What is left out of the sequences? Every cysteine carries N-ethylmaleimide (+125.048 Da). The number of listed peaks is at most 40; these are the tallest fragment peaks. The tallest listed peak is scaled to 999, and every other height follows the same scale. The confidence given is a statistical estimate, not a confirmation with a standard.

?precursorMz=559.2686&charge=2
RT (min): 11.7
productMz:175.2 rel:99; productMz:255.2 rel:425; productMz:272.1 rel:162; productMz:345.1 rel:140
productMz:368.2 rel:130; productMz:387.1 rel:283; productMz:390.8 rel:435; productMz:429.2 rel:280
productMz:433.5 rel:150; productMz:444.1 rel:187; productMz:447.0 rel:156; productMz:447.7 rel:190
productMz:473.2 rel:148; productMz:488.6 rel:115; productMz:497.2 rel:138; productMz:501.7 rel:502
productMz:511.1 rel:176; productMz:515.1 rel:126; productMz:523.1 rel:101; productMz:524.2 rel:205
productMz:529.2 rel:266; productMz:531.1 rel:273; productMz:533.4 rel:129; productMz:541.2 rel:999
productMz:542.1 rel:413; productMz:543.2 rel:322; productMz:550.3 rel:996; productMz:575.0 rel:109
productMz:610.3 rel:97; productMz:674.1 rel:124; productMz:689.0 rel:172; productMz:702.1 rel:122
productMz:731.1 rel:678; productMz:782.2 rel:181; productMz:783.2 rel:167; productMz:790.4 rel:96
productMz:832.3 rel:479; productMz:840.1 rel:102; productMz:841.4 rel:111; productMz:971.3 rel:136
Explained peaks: 429.2 is y4, 543.2 is y5, 272.1 is y5++, 674.1 is y6, 731.1 is y7, 832.3 is y8, 473.2 is y9++, 387.1 is b4, 444.1 is b5, 575.0 is b6, 971.3 is b10, 550.3 is parent-H2O++
Shortlist:
  GDITGMNPGQK: almost certain, 99%
Chemical formula: C45H76N14O17S | Error: -0.6 ppm | Intensity explained: 39% | Observed mass: 1116.523 Da

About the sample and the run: Proteins were proteolysed with trypsin. The spectra come from Orbitrap Fusion Lumos, and fragmentation was by CID. MS2 resolution: low (0.5 m/z tolerance).